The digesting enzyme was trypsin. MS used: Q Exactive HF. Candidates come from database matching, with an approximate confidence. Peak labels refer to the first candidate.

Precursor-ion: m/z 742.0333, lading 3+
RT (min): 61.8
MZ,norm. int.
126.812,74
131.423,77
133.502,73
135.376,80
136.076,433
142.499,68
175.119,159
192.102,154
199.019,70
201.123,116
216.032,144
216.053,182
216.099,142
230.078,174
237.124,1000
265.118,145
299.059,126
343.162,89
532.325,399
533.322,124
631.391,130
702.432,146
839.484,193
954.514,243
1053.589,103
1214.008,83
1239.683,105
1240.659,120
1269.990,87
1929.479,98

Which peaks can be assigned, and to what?
  136.08 imm Y
  175.12 y1
  201.12 int(LS)
  216.10 int(SQ)
  230.08 int(ND)
  237.12 a2
  265.12 b2
  343.16 int(NDL)
  532.33 y4
  631.39 y5
  702.43 y6
  839.48 y7
  954.51 y8
  1053.59 y9
  1239.68 y10

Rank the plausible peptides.
  TYNDLSQYWVDHAVPIFR [0.99]

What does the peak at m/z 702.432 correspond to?
The ion observed at m/z 702.432 is y6. It represents the last 6 residues (AVPIFR), charge 1+.